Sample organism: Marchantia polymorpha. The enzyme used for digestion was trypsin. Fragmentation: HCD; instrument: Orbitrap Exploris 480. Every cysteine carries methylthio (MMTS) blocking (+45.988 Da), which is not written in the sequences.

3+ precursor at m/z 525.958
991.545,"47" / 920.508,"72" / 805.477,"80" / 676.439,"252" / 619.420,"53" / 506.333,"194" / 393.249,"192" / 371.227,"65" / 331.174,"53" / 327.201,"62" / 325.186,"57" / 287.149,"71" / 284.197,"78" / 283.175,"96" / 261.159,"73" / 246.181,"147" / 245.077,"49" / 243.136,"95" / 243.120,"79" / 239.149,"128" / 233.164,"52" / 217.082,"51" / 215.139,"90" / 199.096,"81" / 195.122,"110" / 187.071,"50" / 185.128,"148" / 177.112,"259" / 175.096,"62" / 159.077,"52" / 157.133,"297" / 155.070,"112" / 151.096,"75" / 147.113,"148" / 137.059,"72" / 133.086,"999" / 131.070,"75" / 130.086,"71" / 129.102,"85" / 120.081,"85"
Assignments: y1 at 147.11; y2 at 246.18; y3 at 393.25; y4 at 506.33; y5 at 619.42; y6 at 676.44; y7 at 805.48; y8 at 920.51; y9 at 991.55; b2 at 185.13; y1-H2O at 129.10; y1-NH3 at 130.09; a2 at 157.13; internal GLL at 284.20; imm. F at 120.08
Potential peptides:
- ALLESAADEGLLFVK (99%)
Modifications: none | Elemental formula: C72H118N16O23 | Monoisotopic mass: 1574.8556 Da | Matched intensity: 40% | Bond coverage: 10 of 14 | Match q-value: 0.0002 | Protein: Lipoyl-binding domain-containing protein (AXG93_1335s1120, A0A176W7L6) | Protein positions: 202-216 | Organism: Marchantia polymorpha | Measured neutral mass: 1574.852 Da | Cleavage: one end was not made by the enzyme | Order taken from the database: A1-L2, L3-A6